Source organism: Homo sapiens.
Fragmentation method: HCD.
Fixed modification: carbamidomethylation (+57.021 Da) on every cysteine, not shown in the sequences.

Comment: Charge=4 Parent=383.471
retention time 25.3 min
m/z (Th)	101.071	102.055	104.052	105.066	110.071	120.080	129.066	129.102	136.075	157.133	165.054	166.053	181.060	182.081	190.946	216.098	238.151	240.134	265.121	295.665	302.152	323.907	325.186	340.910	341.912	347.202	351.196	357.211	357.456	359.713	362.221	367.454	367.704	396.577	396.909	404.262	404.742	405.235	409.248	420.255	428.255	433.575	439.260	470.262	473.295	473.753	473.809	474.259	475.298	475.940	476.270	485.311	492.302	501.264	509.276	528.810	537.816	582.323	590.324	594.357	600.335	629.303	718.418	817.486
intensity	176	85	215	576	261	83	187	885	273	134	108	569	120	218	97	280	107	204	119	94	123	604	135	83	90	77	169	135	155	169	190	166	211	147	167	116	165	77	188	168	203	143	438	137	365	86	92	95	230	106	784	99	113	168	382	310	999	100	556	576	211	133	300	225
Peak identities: 404.26 y3, 475.30 y4, 238.15 y4 2+, 590.32 y5, 295.67 y5 2+, 718.42 y6, 359.71 y6 2+, 817.49 y7, 409.25 y7 2+, 473.30 y8 2+, 537.82 y9 2+, 594.36 y10 2+, 396.58 y10 3+, 420.26 y11 3+, 439.26 y12 3+, 216.10 b2, 129.10 y1-H2O, 351.20 y6-NH3 2+, 528.81 y9-H2O 2+, 357.21 internal EKV, 485.31 internal EKVK, 101.07 immonium Q, 102.06 immonium E, 396.91 y10 3+ isotope
Match: SQGAIEKVKDATRK, 0.99
Modifications: none | Chemical formula: C64H115N21O22 | Intensity explained: 47% | Protein match: Carbamoyl-phosphate synthase [ammonia], mitochondrial (CPS1, P31327) | Species: Homo sapiens | Stretches of unproven order: S1-Q2, T12-K14